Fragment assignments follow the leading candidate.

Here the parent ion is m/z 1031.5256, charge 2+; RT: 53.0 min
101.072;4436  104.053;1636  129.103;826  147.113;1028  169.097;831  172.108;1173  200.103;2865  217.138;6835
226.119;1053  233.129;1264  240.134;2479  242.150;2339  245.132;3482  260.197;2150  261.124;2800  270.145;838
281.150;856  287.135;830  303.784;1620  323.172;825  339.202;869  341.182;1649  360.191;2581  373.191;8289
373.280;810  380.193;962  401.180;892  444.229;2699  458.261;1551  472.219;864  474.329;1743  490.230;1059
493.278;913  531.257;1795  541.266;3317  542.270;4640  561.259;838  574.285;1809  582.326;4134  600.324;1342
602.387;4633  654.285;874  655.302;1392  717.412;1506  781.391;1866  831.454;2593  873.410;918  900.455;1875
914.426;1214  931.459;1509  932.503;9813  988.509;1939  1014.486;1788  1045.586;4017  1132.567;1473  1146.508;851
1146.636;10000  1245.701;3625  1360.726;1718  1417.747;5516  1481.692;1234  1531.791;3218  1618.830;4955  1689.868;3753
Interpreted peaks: {"y1 +K": 147.113, "y2 +L": 260.197, "y3 +I": 373.280, "y4 +T": 474.329, "y6 +GA": 602.387, "y7 +D": 717.412, "y8 +N": 831.454, "y9 +T": 932.503, "y10 +I": 1045.586, "y11 +T": 1146.636, "y12 +V": 1245.701, "y13 +D": 1360.726, "y14 +G": 1417.747, "y15 +N": 1531.791, "y16 +S": 1618.830, "y17 +A": 1689.868, "b2 +MI": 245.132, "b3 +Q": 373.191, "b4 +A": 444.229, "b5 +S": 531.257, "y1-H2O": 129.103, "y18-H2O++": 900.455, "a2": 217.138, "internal QA-CO": 172.108, "internal QA": 200.103, "internal IQ": 242.150, "internal QAS": 287.135, "internal QASN": 401.180, "imm. Q": 101.072, "imm. M": 104.053}
Hits:
* MIQASNGDVTITNDGATILK (prob. 99%)
Modifications: none
Precursor error: -2.2 ppm
Share of listed intensity explained: 65%
Backbone bonds with an ion: 17 of 19
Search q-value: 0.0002
Protein match: T-complex protein 1 subunit delta (LOC116287567, A0A6P8HBP9)
Neutral mass: 2061.037 Da
Order not fixed by the main ion series: M1-I2, G15-A16

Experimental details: Sample origin: Actinia fragacea. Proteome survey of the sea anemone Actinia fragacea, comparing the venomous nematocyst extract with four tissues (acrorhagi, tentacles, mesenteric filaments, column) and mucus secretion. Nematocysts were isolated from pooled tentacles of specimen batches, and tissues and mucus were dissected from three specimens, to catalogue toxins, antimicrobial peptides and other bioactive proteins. Recorded for this sample: extract: SDT buffer protein extract, trypsin digest. The proteins were cleaved with trypsin. Fragmentation was carried out by HCD, with Q Exactive HF as the instrument.